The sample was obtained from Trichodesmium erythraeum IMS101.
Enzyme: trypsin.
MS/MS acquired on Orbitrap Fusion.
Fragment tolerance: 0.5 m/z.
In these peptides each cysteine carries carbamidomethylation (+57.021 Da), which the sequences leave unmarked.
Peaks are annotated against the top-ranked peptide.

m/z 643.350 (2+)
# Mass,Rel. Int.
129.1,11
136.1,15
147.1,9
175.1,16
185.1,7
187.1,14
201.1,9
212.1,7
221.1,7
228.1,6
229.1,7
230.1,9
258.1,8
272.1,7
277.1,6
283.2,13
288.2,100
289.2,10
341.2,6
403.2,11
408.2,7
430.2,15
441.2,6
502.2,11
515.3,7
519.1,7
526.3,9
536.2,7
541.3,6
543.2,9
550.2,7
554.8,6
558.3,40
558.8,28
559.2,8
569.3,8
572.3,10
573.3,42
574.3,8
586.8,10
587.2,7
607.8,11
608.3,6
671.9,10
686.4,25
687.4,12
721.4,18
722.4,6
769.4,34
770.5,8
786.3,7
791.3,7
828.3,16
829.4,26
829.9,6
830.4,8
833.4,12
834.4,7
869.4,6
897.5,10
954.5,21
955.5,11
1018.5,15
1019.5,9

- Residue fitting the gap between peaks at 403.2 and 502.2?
  Difference 99.0, in line with valine (V) (residue mass 99.1).

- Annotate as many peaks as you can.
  [(288.2, "y2"), (573.3, "y5"), (558.3, "y10 2+"), (686.4, "y6"), (175.1, "y1"), (1018.5, "y9"), (687.4, "y6 isotope"), (833.4, "y7"), (502.2, "y4"), (403.2, "y3"), (586.8, "y11 2+"), (572.3, "a6"), (1019.5, "y9 isotope"), (574.3, "y5 isotope"), (834.4, "y7 isotope"), (408.2, "y7-H2O 2+")]

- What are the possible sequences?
  LGPGQM[Oxidation]IAVDLR - near certain

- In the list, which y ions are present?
  y1, y2, y3, y4, y5, y6, y7, y9, y10 and y11.

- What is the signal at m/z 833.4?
  The identity of the m/z 833.4 peak is y7: the last 7 residues (MIAVDLR), charge 1+.

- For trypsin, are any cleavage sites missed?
  Zero.

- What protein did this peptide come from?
  glutamate synthase (ferredoxin) (Tery_0466, Q119A1), residues 410 to 421.